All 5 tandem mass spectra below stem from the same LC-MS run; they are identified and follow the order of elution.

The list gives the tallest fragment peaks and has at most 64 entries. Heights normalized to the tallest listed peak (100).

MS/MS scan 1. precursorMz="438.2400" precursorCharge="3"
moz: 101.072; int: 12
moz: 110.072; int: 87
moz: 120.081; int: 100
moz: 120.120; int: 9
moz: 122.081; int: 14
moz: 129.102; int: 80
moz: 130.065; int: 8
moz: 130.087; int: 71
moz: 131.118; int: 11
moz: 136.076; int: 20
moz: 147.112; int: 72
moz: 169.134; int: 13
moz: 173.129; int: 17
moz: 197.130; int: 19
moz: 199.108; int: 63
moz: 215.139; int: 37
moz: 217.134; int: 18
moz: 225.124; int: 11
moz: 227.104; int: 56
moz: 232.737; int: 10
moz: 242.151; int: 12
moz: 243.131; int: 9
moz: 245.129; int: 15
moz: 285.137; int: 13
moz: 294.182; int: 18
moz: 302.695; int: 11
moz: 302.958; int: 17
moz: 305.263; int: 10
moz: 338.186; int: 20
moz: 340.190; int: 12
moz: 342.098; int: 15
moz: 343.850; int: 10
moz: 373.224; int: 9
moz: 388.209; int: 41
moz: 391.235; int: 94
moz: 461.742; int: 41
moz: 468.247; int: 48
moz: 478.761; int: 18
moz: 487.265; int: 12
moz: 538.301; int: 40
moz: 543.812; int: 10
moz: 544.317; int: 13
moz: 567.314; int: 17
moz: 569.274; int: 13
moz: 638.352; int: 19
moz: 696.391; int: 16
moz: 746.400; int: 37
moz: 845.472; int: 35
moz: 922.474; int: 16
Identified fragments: 147.11 = y1 | 294.18 = y2 | 391.24 = y3 | 538.30 = y4 | 338.19 = y5(2+) | 746.40 = y6 | 845.47 = y7 | 487.27 = y8(2+) | 543.81 = y9(2+) | 227.10 = b2 | 340.19 = b3 | 468.25 = b4 | 567.31 = b5 | 638.35 = b6 | 388.21 = b7(2+) | 922.47 = b8 | 461.74 = b8(2+) | 129.10 = y1-18 | 130.09 = y1-17 | 373.22 = y3-18 | 478.76 = y8-17(2+) | 199.11 = a2 | 217.13 = internal-FP-28 | 242.15 = internal-IQ | 245.13 = internal-FP | 285.14 = internal-HF | 101.07 = Q immonium | 110.07 = H immonium | 120.08 = F immonium | 544.32 = y9(2+)+i
Putative IDs:
  PEIQVAHFPFK 99%
Modified residues: none
Theoretical neutral mass: 1311.6976 Da
Share of listed intensity explained: 80%
Bonds covered: 9 of 10

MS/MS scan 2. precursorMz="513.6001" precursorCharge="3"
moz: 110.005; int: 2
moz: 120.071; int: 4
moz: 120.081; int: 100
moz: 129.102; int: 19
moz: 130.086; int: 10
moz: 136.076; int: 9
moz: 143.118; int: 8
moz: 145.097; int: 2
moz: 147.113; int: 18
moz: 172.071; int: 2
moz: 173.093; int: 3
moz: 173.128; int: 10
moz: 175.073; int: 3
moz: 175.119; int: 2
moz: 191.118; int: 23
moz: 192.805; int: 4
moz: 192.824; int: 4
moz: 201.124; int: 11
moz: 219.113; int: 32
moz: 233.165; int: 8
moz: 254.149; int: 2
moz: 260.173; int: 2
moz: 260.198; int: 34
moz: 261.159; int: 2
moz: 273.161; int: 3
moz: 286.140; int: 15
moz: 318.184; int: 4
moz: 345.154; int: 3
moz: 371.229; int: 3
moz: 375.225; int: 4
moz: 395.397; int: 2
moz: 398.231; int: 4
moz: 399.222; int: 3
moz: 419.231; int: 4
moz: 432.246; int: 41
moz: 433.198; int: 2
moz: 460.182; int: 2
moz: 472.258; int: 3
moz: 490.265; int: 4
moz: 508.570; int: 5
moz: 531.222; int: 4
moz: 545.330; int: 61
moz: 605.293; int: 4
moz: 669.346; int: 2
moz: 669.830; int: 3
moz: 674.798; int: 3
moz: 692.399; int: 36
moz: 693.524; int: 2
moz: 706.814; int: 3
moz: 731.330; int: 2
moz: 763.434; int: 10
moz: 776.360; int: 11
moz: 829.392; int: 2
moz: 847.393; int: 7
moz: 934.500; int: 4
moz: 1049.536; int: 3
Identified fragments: 147.11 = y1 | 260.20 = y2 | 375.23 = y3 | 432.25 = y4 | 545.33 = y5 | 692.40 = y6 | 763.43 = y7 | 934.50 = y9 | 1049.54 = y10 | 219.11 = b2 | 318.18 = b3 | 419.23 = b4 | 490.27 = b5 | 605.29 = b6 | 776.36 = b8 | 847.39 = b9 | 129.10 = y1-18 | 130.09 = y1-17 | 472.26 = b5-18 | 829.39 = b9-18 | 191.12 = a2 | 145.10 = internal-TA-28 | 172.07 = internal-GN | 173.09 = internal-TA | 173.13 = internal-VT-28 | 201.12 = internal-VT | 233.17 = internal-FI-28 | 261.16 = internal-FI | 286.14 = internal-IGD | 399.22 = internal-IGDI | 120.08 = F immonium
Putative IDs:
  FAVTADGNAFIGDIK 99%
Modified residues: none
Theoretical neutral mass: 1537.7777 Da
Share of listed intensity explained: 85%
Bonds covered: 12 of 14

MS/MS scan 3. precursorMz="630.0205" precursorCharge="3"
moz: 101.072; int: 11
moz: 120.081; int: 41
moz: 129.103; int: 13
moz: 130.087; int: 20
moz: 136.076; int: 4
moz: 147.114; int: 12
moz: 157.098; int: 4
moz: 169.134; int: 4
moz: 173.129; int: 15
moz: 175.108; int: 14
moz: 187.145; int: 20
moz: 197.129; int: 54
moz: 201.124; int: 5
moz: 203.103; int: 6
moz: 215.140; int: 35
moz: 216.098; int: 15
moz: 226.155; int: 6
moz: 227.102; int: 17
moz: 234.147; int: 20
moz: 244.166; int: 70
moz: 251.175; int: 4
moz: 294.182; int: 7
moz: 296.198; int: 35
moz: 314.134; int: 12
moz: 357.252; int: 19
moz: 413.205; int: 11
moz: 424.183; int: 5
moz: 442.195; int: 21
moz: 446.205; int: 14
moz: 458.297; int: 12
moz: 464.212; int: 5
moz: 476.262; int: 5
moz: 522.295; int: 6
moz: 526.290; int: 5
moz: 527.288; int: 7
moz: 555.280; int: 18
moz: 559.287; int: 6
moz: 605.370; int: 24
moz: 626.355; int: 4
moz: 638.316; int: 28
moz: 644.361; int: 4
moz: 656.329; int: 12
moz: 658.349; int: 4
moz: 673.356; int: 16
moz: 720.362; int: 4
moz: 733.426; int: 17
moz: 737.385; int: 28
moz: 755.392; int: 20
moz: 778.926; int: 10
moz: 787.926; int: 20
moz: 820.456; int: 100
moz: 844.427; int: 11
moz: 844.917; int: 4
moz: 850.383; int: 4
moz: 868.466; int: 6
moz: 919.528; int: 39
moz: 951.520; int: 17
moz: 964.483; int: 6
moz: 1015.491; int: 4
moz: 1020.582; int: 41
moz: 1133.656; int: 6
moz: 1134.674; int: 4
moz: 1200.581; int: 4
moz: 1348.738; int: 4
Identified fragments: 147.11 = y1 | 244.17 = y2 | 357.25 = y3 | 458.30 = y4 | 605.37 = y5 | 733.43 = y6 | 820.46 = y7 | 919.53 = y8 | 1020.58 = y9 | 1133.66 = y10 | 1348.74 = y12 | 787.93 = y14(2+) | 215.14 = b2 | 755.39 = b7 | 868.47 = b8 | 129.10 = y1-18 | 130.09 = y1-17 | 226.16 = y2-18 | 294.18 = y5-18(2+) | 778.93 = y14-18(2+) | 197.13 = b2-18 | 296.20 = b3-18 | 522.30 = b5-18 | 737.39 = b7-18 | 951.52 = b9-18 | 187.15 = a2 | 173.13 = internal-TV-28 | 201.12 = internal-TV | 216.10 = internal-SQ | 227.10 = internal-PE | 314.13 = internal-PES | 413.21 = internal-VPES | 442.20 = internal-PESQ | 464.21 = internal-SQFT | 555.28 = internal-PESQL | 656.33 = internal-PESQLT | 101.07 = Q immonium | 120.08 = F immonium
Putative IDs:
  ITVPESQLTVSQFTLPK 99%
Modified residues: none
Theoretical neutral mass: 1887.0353 Da
Share of listed intensity explained: 81%
Bonds covered: 13 of 16

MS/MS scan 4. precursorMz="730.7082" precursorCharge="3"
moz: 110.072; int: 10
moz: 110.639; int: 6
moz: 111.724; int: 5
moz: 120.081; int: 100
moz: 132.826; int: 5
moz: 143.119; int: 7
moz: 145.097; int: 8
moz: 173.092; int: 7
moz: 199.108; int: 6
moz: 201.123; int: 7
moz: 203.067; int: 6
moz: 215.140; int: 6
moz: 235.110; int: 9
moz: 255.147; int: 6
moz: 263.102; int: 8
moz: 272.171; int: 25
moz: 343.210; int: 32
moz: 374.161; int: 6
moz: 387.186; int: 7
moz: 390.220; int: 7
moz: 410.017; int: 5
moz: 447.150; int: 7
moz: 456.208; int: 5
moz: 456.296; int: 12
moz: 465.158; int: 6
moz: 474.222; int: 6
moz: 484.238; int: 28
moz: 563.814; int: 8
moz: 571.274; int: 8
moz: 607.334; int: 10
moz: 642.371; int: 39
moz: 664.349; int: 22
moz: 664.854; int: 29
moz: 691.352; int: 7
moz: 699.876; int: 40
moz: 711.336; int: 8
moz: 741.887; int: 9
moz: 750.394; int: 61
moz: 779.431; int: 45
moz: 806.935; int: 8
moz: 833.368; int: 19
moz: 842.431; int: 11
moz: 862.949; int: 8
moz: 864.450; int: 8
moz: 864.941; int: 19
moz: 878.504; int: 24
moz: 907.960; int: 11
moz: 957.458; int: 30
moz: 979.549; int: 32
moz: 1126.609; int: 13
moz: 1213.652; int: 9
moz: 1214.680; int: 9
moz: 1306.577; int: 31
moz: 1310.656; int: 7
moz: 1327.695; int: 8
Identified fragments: 272.17 = y2 | 343.21 = y3 | 456.30 = y4 | 642.37 = y5 | 779.43 = y6 | 390.22 = y6(2+) | 878.50 = y7 | 979.55 = y8 | 1126.61 = y9 | 563.81 = y9(2+) | 1213.65 = y10 | 607.33 = y10(2+) | 1327.70 = y11 | 664.35 = y11(2+) | 699.88 = y12(2+) | 750.39 = y13(2+) | 806.94 = y14(2+) | 864.45 = y15(2+) | 907.96 = y16(2+) | 255.15 = y2-17 | 1310.66 = y11-17 | 691.35 = y12-17(2+) | 741.89 = y13-17(2+) | 201.12 = a2 | 145.10 = internal-TA-28 | 173.09 = internal-TA | 203.07 = internal-SD | 215.14 = internal-IT | 235.11 = internal-FS | 263.10 = internal-DF | 110.07 = H immonium | 120.08 = F immonium | 664.85 = y11(2+)+i
Putative IDs:
  IDFSDITANSFTVHWIAPR 99%
Modified residues: none
Theoretical neutral mass: 2189.0906 Da
Share of listed intensity explained: 72%
Bonds covered: 15 of 18

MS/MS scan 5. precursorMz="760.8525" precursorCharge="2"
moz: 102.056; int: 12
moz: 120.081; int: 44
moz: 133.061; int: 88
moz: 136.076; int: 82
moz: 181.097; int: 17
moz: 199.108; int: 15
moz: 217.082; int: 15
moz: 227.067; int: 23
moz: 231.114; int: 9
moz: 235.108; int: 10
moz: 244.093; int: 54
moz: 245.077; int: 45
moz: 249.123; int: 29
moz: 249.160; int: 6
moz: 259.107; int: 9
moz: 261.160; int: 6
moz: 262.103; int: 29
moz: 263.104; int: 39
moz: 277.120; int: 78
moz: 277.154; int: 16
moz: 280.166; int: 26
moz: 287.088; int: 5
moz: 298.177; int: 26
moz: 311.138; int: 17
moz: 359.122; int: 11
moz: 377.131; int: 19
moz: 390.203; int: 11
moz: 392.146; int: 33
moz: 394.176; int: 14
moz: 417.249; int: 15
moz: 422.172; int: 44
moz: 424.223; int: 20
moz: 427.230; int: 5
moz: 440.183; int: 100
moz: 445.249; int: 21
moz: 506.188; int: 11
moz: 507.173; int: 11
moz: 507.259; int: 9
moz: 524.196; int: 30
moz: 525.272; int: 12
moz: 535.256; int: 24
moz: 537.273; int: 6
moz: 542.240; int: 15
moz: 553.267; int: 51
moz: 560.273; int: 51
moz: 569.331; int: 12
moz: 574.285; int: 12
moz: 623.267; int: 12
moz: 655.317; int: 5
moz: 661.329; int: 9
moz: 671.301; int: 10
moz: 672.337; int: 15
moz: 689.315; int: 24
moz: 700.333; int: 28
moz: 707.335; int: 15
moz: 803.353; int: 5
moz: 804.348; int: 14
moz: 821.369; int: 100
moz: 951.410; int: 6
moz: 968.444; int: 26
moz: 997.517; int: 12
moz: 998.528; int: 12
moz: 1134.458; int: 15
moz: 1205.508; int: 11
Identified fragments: 133.06 = y1 | 262.10 = y2 | 377.13 = y3 | 524.20 = y4 | 623.27 = y5 | 821.37 = y7 | 968.44 = y8 | 277.12 = b2 | 440.18 = b3 | 553.27 = b4 | 700.33 = b5 | 997.52 = b8 | 244.09 = y2-18 | 245.08 = y2-17 | 359.12 = y3-18 | 506.19 = y4-18 | 507.17 = y4-17 | 803.35 = y7-18 | 804.35 = y7-17 | 951.41 = y8-17 | 259.11 = b2-18 | 422.17 = b3-18 | 535.26 = b4-18 | 102.06 = a1 | 249.12 = a2 | 525.27 = a4 | 672.34 = a5 | 181.10 = internal-PT-18 | 199.11 = internal-PT | 235.11 = internal-FD-28 | 249.16 = internal-YL-28 | 261.16 = internal-LF | 263.10 = internal-FD | 277.15 = internal-YL | 280.17 = internal-PTV-18 | 298.18 = internal-PTV | 311.14 = internal-FY | 392.15 = internal-FDE | 424.22 = internal-FYL | 445.25 = internal-FPTV | 560.27 = internal-PTVFD | 689.32 = internal-PTVFDE | 120.08 = F immonium | 136.08 = Y immonium | 998.53 = b8+i
Putative IDs:
  EFYLFPTVFDEN 99%
Modified residues: none
Theoretical neutral mass: 1519.6871 Da
Share of listed intensity explained: 86%
Bonds covered: 9 of 11

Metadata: The sample originates from Homo sapiens. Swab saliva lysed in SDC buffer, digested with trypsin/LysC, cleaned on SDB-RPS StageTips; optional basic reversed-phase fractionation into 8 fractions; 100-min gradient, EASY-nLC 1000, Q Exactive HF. Sample conditions: material: saliva; clinical group: healthy. Fragmentation | HCD.